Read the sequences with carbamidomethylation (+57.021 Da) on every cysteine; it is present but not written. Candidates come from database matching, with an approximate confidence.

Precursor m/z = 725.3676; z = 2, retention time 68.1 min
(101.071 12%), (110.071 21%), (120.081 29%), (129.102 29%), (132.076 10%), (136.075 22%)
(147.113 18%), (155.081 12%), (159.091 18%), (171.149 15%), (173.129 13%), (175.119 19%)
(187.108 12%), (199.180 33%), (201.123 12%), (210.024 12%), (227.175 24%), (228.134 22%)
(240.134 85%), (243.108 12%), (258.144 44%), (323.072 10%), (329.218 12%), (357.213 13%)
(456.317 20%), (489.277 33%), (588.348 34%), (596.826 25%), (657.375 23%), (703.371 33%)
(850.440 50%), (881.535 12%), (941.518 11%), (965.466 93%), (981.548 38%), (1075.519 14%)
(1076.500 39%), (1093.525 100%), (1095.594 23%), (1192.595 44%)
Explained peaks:
immonium Q	101.07
immonium F	120.08
internal SL-CO	173.13
y1	175.12
internal SV	187.11
internal SL	201.12
internal VQ	228.13
b3-H2O	240.13
b3	258.14
a4	329.22
b4	357.21
y4	489.28
y5	588.35
y6	703.37
y7	850.44
y8	965.47
y9-H2O	1075.52
y9-NH3	1076.50
y9	1093.53
y10	1192.60
Interpretation: ASVVQDFDVSLNR
Estimated probability: 0.99
Modified residues: none | Theoretical neutral mass: 1448.7260 Da | Precursor error: -3.7 ppm | Share of listed intensity explained: 65% | Source protein: Collagen alpha-6(VI) chain (COL6A6, A6NMZ7) | Neutral mass: 1448.721 Da

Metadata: Sample from Homo sapiens. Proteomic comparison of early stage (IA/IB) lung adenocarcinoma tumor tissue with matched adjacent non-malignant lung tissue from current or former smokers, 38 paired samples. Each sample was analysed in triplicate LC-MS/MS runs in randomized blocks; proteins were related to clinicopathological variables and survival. Conditions of this sample: material: lung tissue; clinical group: adjacent non-malignant lung tissue; method: nanoLC-MS/MS, Q Exactive Plus, data-dependent, label-free. The spectra were recorded with HCD fragmentation.